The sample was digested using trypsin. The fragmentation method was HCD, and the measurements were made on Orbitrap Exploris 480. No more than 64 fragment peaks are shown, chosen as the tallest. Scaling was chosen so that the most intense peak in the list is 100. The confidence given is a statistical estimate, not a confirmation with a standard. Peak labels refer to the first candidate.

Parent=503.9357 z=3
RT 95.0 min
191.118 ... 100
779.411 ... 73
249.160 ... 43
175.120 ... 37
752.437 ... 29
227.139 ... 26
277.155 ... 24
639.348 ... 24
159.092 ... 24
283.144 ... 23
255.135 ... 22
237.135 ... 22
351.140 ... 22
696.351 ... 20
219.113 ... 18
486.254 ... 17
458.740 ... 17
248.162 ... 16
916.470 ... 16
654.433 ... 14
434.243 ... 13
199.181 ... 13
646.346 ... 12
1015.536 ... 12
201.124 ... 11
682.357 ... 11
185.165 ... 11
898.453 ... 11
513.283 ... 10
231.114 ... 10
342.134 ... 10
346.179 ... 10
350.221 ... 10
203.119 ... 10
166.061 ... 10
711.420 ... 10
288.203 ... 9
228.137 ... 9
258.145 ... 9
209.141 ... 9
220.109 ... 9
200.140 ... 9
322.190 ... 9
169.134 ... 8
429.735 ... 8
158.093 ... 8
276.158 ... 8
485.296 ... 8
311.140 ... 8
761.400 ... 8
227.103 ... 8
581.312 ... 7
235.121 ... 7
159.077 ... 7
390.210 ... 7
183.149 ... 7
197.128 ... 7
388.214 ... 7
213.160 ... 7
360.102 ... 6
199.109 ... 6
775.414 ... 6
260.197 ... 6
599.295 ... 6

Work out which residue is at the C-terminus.
The residue is lysine (K).

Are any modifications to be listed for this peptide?
Nope.

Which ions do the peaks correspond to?
191.118 a2 | 779.411 y6 | 159.092 imm(W) | 219.113 b2 | 458.740 y7++ | 248.162 y2 | 916.470 y7 | 434.243 y3 | 646.346 y10++ | 1015.536 y8 | 682.357 y5 | 898.453 y7-H2O | 513.283 YIVH internal | 346.179 PTF internal | 350.221 IVH internal | 761.400 y6-H2O | 581.312 y4 | 390.210 y6++

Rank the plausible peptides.
AFYIVHPTFWTK - 99%

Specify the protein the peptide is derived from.
Protein GDAP2 homolog (A0A8R2R0S4), residues 422 to 433; number of other genes with the same peptide: 1.

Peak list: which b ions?
b2.